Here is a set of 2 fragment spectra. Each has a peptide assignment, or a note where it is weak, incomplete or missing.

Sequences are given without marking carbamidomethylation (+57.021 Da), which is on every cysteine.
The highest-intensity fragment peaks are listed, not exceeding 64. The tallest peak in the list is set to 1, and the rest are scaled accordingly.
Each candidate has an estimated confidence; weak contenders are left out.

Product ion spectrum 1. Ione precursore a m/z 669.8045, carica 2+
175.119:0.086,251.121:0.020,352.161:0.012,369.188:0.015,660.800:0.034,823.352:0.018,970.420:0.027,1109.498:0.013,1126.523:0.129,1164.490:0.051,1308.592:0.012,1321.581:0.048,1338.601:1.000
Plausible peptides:
1) INMMLSCAGADR: 60%
Ion assignments:
175.12 → y1
660.80 → p-H2O++
1164.49 → b11
1338.60 → p

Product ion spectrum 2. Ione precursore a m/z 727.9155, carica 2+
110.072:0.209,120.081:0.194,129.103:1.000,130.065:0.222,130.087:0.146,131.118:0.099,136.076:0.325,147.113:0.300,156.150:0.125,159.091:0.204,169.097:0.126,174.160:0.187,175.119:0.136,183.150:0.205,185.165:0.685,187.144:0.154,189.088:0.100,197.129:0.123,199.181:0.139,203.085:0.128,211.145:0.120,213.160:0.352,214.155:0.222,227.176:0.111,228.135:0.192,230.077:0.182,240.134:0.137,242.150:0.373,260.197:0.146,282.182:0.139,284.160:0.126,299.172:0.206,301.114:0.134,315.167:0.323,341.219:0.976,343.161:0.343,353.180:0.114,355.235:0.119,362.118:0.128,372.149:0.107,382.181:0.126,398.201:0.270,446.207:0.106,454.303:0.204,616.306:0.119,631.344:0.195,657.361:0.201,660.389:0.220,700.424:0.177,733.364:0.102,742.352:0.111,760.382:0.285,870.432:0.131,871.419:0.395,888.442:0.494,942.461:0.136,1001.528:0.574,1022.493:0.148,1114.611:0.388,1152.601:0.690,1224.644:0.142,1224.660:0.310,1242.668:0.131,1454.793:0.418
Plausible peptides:
1) LVQLIQENQELK: 99%
Mods: none
Residues whose order the peaks leave open: L1-V2, N8-E10
Ion assignments:
129.10 → y1-H2O
130.09 → y1-NH3
147.11 → y1
185.17 → a2
213.16 → b2
260.20 → y2
341.22 → b3
355.24 → int QLI
372.15 → int QEN
454.30 → b4
631.34 → y5
760.38 → y6
870.43 → y7-H2O
871.42 → y7-NH3
888.44 → y7
1001.53 → y8
1114.61 → y9
1224.66 → y10-H2O
1242.67 → y10

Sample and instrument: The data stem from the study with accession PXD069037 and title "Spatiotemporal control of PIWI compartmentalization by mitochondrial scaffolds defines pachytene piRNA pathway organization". Organism(s): Mus musculus. The protease used was trypsin. Which instrument? Q Exactive. These are deconvoluted peaks, so an ion of higher charge, the precursor included, can appear at its 1+ m/z.